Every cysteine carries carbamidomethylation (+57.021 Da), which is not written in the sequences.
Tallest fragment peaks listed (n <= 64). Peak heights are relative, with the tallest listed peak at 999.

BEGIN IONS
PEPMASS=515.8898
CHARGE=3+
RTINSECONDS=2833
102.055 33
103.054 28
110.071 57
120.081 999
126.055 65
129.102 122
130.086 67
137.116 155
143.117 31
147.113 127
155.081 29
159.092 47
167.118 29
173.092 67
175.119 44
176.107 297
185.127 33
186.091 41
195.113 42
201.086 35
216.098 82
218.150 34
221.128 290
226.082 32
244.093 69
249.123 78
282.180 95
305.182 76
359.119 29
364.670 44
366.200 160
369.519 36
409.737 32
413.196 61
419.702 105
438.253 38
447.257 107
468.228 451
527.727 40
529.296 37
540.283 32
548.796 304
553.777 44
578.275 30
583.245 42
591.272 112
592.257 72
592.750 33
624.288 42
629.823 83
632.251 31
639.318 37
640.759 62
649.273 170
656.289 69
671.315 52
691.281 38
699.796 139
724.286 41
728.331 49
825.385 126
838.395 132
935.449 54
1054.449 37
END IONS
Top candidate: FTNEDNPHGNDSAK, 0.99
From protein: X-ray repair cross-complementing protein 6 (XRCC6, P12956)
Taxon: Homo sapiens
Order taken from the database: D5-N6, G9-D11
Peak identities: 120.081 (immonium F), 221.128 (a2), 649.273 (y12(2+)), 699.796 (y13(2+)), 147.113 (y1), 825.385 (y8), 129.102 (y1-18), 591.272 (y6), 216.098 (int. TN), 249.123 (b2), 305.182 (y3), 592.257 (y11(2+)), 244.093 (int. NE), 130.086 (y1-17), 640.759 (y12-17(2+)), 413.196 (y8(2+)), 110.071 (immonium H), 728.331 (y7), 364.670 (y7(2+)), 583.245 (y11-18(2+)), 527.727 (y10(2+)), 1054.449 (y10), 218.150 (y2), 102.055 (immonium E), 226.082 (int. NE-18), 359.119 (int. NED)

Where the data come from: Taxon: Homo sapiens. Sample details: material: prostate tissue (FFPE); method: Super-SILAC spike-in, Q Exactive; extract: whole cell protein extract, FASP, SAX fractionated. Tandem mass spectra were obtained by HCD.